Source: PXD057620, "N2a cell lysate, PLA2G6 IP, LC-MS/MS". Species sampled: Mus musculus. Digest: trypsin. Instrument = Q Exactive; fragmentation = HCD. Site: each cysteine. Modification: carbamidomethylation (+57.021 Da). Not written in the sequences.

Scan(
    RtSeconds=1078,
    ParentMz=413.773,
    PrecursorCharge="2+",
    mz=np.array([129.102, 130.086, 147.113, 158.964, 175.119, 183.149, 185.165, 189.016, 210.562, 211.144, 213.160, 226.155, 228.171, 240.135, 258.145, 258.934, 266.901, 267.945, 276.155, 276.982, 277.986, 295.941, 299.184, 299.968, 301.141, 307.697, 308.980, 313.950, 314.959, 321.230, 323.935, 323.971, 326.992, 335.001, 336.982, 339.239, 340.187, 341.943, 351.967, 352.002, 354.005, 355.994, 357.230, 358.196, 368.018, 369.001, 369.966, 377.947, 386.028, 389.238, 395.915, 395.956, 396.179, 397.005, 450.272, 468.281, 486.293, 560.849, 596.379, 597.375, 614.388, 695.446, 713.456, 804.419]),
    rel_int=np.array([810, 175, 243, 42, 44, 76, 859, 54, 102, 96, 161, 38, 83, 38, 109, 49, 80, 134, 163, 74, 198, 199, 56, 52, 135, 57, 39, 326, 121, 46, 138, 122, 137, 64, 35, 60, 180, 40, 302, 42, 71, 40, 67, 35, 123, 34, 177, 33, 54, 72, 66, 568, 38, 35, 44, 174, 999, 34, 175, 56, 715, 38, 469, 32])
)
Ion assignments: y1 147.113, y2 276.155, y3 389.238, y4 486.293, y5 614.388, y5²⁺ 307.697, y6 713.456, y6²⁺ 357.230, b2 213.160, y1-H2O 129.102, y1-NH3 130.086, y2-H2O 258.145, y4-H2O 468.281, y5-H2O 596.379, y5-NH3²⁺ 299.184, y6-H2O 695.446, b4-NH3²⁺ 211.144, a2 185.165, internal-KP 226.155, internal-VK 228.171, internal-KPL 339.239, internal-PLE 340.187
Candidate: IVKPLEK
Reliability: 99%
Molecular formula: C39H71N9O10
Calculated monoisotopic mass: 825.5324 Da
Bonds covered: 6 of 6
Source protein: Nestin (Nes, Q6P5H2)
Residues: 872-878
Organism: Mus musculus
Precursor neutral mass: 825.531 Da